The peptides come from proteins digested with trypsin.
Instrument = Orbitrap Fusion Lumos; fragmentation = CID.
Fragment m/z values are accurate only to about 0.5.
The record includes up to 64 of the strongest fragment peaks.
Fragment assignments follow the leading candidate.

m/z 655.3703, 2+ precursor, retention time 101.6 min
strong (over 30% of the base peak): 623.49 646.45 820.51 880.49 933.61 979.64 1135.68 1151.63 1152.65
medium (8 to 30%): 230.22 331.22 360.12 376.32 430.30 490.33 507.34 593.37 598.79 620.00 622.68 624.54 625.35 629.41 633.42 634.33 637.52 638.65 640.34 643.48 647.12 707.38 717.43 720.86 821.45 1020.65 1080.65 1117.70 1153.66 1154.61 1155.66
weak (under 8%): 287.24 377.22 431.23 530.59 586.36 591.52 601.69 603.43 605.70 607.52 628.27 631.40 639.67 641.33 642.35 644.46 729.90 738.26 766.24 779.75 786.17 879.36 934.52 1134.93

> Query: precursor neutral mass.
The expression (m/z − 1.00728) × 2 evaluates to 1308.726 Da.

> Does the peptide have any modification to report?
Yes; a TMT 6/10/11-plex tag on the N-terminus.

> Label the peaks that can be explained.
331.22 is b1; 360.12 is y3-17; 377.22 is y3; 430.30 is b2; 431.23 is b2 M+1; 490.33 is y4; 586.36 is y5-17; 593.37 is b3; 603.43 is y5; 646.45 is precursor-18(2+); 707.38 is b4; 717.43 is y6; 820.51 is b5; 821.45 is b5 M+1; 880.49 is y7; 933.61 is b6; 934.52 is b6 M+1; 979.64 is y8; 1020.65 is b7; 1117.70 is b8-18; 1135.68 is b8

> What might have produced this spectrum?
#1 [TMT6plex]-TVYNLLSDR (99%)

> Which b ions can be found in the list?
b1, b2, b3, b4, b5, b6, b7 and b8.

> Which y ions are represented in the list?
y3, y4, y5, y6, y7 and y8.

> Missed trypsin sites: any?
No missed sites.